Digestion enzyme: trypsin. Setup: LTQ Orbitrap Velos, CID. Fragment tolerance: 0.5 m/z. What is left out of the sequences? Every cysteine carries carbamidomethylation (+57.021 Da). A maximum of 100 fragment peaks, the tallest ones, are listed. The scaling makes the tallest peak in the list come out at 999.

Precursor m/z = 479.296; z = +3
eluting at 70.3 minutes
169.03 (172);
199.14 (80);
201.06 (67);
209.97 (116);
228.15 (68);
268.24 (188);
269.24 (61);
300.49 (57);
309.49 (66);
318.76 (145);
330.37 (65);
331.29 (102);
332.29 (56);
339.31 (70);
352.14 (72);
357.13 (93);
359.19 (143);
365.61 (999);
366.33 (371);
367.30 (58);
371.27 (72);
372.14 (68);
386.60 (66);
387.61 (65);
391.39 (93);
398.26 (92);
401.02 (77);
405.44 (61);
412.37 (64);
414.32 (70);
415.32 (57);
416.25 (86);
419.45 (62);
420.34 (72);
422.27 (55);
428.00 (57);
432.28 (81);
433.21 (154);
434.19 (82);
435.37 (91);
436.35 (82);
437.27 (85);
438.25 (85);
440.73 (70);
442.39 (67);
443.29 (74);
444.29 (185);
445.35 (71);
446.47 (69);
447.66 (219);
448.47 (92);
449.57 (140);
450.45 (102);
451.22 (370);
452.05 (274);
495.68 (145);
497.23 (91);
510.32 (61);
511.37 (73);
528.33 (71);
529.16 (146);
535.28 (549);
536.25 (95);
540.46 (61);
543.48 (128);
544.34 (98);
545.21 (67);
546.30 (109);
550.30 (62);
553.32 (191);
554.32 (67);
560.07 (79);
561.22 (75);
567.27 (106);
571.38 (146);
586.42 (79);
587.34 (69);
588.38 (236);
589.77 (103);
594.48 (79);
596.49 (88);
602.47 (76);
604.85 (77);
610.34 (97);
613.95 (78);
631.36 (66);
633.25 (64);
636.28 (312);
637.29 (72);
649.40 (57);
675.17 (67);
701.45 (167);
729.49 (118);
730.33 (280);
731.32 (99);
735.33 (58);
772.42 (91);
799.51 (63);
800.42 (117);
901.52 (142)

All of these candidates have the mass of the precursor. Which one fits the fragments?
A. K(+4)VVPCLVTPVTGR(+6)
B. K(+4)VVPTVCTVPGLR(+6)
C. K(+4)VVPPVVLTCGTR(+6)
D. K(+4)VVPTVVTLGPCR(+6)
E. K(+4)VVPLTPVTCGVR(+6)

Option A: K(+4)VVPCLVTPVTGR(+6). Matched b and y ions per candidate: 17 for A, 9 for B, 7 for C, 8 for D and 9 for E.

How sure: firm
Peak identities:
y_3	339.31
y_4	438.25
y_5	535.28
y_5 2+	268.24
y_6	636.28
y_6 2+	318.76
y_7	735.33
y_10 2+	553.32
b_3	331.29
b_5	588.38
b_6	701.45
b_7	800.42
b_8	901.52
b_8 2+	451.22
b_5-NH3	571.38
y_5 isotope	536.25
y_6 isotope	637.29